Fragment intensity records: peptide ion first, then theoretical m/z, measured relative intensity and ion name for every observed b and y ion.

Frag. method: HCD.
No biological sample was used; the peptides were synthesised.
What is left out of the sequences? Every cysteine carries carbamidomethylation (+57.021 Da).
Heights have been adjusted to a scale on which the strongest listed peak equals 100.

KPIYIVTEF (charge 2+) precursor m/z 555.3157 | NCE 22
166.09 [85] "y1"
226.15 [3] "b2"
295.13 [26] "y2"
339.24 [9] "b3"
396.18 [28] "y3"
408.25 [5] "b7++"
472.78 [11] "b8++"
495.24 [10] "y4"
502.30 [9] "b4"
608.33 [4] "y5"
615.39 [28] "b5"
714.45 [67] "b6"
771.39 [4] "y6"
815.50 [79] "b7"
944.55 [100] "b8"

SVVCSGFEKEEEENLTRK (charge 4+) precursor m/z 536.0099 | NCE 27
147.11 [1] "y1"
187.11 [29] "b2"
259.18 [1] "y4++"
286.18 [3] "b3"
303.21 [1] "y2"
316.20 [2] "y5++"
380.72 [1] "y6++"
404.26 [3] "y3"
425.89 [1] "y10+++"
445.24 [1] "y7++"
446.21 [1] "b4"
509.76 [1] "y8++"
517.35 [1] "y4"
517.93 [1] "y12+++"
536.93 [3] "y13+++"
565.94 [9] "y14+++"
574.28 [1] "y9++"
619.29 [47] "y15+++"
631.39 [2] "y5"
638.33 [2] "y10++"
652.31 [100] "y16+++"
685.33 [1] "y17+++"
691.30 [1] "b12++"
702.85 [2] "y11++"
760.43 [1] "y6"
776.39 [2] "y12++"
804.90 [6] "y13++"
848.41 [28] "y14++"
889.47 [1] "y7"
919.91 [1] "b16++"
928.43 [7] "y15++"
1018.52 [1] "y8"
1147.56 [1] "y9"

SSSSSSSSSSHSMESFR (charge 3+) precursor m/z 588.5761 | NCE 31
175.07 [51] "b2"
175.12 [17] "y1"
262.10 [6] "b3"
409.22 [13] "y3"
447.20 [10] "y7++"
490.72 [6] "y8++"
534.23 [13] "y9++"
538.26 [10] "y4"
577.75 [24] "y10++"
621.26 [36] "y11++"
664.78 [60] "y12++"
669.30 [9] "y5"
708.30 [91] "y13++"
751.81 [67] "y14++"
756.33 [33] "y6"
795.33 [100] "y15++"
838.84 [7] "y16++"
893.39 [17] "y7"
980.43 [10] "y8"
1067.46 [8] "y9"
1154.49 [7] "y10"

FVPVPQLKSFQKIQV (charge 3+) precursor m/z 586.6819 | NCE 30
118.09 [3] "y1"
246.14 [8] "y2"
247.14 [17] "b2"
359.23 [2] "y3"
487.32 [2] "y4"
615.38 [1] "y5"
658.39 [100] "y11++"
707.92 [5] "y12++"
756.45 [36] "y13++"
756.95 [29] "b13++"
762.45 [1] "y6"
849.48 [4] "y7"
977.58 [3] "y8"
1090.66 [2] "y9"
1315.77 [5] "y11"

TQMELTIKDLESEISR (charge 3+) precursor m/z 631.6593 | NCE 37
175.12 [24] "y1"
230.11 [67] "b2"
262.15 [11] "y2"
296.16 [3] "y5++"
361.15 [9] "b3"
375.24 [16] "y3"
504.28 [11] "y4"
538.78 [25] "y9++"
591.31 [42] "y5"
595.32 [14] "y10++"
645.85 [12] "y11++"
702.39 [18] "y12++"
720.35 [40] "y6"
766.91 [14] "y13++"
832.43 [22] "y14++"
833.44 [53] "y7"
948.46 [100] "y8"
1076.56 [89] "y9"
1189.64 [31] "y10"
1290.69 [26] "y11"
1403.77 [4] "y12"

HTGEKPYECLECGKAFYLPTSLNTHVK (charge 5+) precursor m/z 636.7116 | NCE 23
147.11 [13] "y1"
239.11 [10] "b2"
246.18 [7] "y2"
299.67 [4] "y5++"
356.21 [10] "y6++"
383.24 [4] "y3"
399.73 [17] "y7++"
407.20 [1] "b7++"
425.18 [1] "b4"
471.72 [3] "b8++"
484.29 [13] "y4"
498.78 [100] "y9++"
551.73 [3] "b9++"
553.27 [5] "b5"
555.32 [4] "y10++"
559.31 [5] "y15+++"
563.92 [2] "b14+++"
587.60 [6] "b15+++"
598.33 [47] "y5"
608.28 [8] "b10++"
672.80 [13] "b11++"
690.97 [62] "b17+++"
710.39 [2] "y12++"
711.41 [17] "y6"
728.67 [70] "b18+++"
745.90 [2] "y13++"
752.81 [5] "b12++"
761.02 [2] "b19+++"
781.32 [4] "b13++"
789.72 [3] "y20+++"
794.70 [5] "b20+++"
798.45 [38] "y7"
823.71 [2] "b21+++"
845.37 [6] "b14++"
880.89 [2] "b15++"
899.49 [18] "y8"
954.42 [3] "b16++"
996.55 [24] "y9"
1035.96 [8] "b17++"
1092.50 [5] "b18++"

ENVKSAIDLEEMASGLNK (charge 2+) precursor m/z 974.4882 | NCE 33
147.11 [26] "y1"
244.09 [100] "b2"
261.16 [35] "y2"
343.16 [29] "b3"
431.26 [16] "y4"
518.29 [39] "y5"
550.29 [11] "b10++"
558.29 [14] "b5"
589.33 [29] "y6"
614.81 [9] "b11++"
629.33 [10] "b6"
720.37 [13] "y7"
803.41 [33] "y15++"
849.41 [10] "y8"
978.46 [16] "y9"
1091.54 [28] "y10"
1206.57 [45] "y11"
1319.65 [15] "y12"
1390.69 [34] "y13"
1477.72 [55] "y14"

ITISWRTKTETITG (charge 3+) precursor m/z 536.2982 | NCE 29
177.09 [100] "y2"
215.14 [85] "b2"
544.32 [8] "b9++"
608.84 [18] "b10++"
640.34 [32] "y11++"
659.36 [50] "b11++"
696.88 [74] "y12++"
747.40 [80] "y13++"
858.48 [11] "b7"
1216.67 [17] "b10"

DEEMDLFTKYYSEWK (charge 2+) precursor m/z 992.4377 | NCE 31
147.11 [36] "y1"
245.08 [78] "b2"
333.19 [70] "y2"
374.12 [100] "b3"
462.23 [9] "y3"
505.16 [12] "b4"
549.27 [29] "y4"
552.77 [2] "y8++"
620.19 [45] "b5"
626.31 [3] "y9++"
682.85 [12] "y10++"
712.33 [33] "y5"
733.27 [24] "b6"
740.36 [10] "y11++"
805.88 [16] "y12++"
870.40 [16] "y13++"
875.39 [51] "y6"
880.34 [14] "b7"
934.92 [7] "y14++"
981.39 [8] "b8"
1003.49 [31] "y7"
1104.54 [57] "y8"
1109.48 [2] "b9"
1251.60 [59] "y9"
1272.55 [10] "b10"
1364.69 [21] "y10"
1479.72 [20] "y11"
1610.76 [5] "y12"

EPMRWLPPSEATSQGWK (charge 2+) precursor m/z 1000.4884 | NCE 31
147.11 [8] "y1"
333.19 [17] "y2"
390.21 [31] "y3"
514.24 [5] "b4"
518.27 [7] "y4"
605.30 [15] "y5"
777.39 [7] "y7"
813.41 [100] "b6"
834.40 [6] "b15++"
910.46 [5] "b7"
927.44 [18] "b16++"
935.97 [83] "y16++"
1090.52 [8] "y10"
1187.57 [97] "y11"
1223.59 [8] "b10"
1300.65 [5] "y12"
1395.67 [6] "b12"
1667.78 [7] "b15"